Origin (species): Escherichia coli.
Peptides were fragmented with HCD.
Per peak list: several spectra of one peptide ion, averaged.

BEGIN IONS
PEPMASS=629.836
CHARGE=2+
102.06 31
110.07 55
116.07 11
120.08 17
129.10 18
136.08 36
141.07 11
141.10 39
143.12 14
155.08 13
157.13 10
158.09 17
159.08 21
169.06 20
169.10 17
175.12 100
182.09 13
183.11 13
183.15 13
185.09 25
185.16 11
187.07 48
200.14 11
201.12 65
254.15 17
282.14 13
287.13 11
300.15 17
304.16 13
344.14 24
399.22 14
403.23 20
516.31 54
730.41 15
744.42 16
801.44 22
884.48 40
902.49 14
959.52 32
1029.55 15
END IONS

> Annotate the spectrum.
175.12 is y1 +R, 304.16 is y2 +E, 403.23 is y3 +V, 516.31 is y4 +L, 744.42 is y6 +LD, 902.49 is y8 +GT, 959.52 is y9 +G, 187.07 is b2 +EG, 300.15 is b3 +L, 158.09 is y1-NH3, 287.13 is y2-NH3, 884.48 is y8-H2O, 169.06 is b2-H2O, 282.14 is b3-H2O, 102.06 is a1, 159.08 is a2

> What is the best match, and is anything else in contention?
EGLGGTLDLVER (near certain)

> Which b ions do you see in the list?
b2 and b3.

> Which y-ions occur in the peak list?
y1, y2, y3, y4, y6, y8 and y9.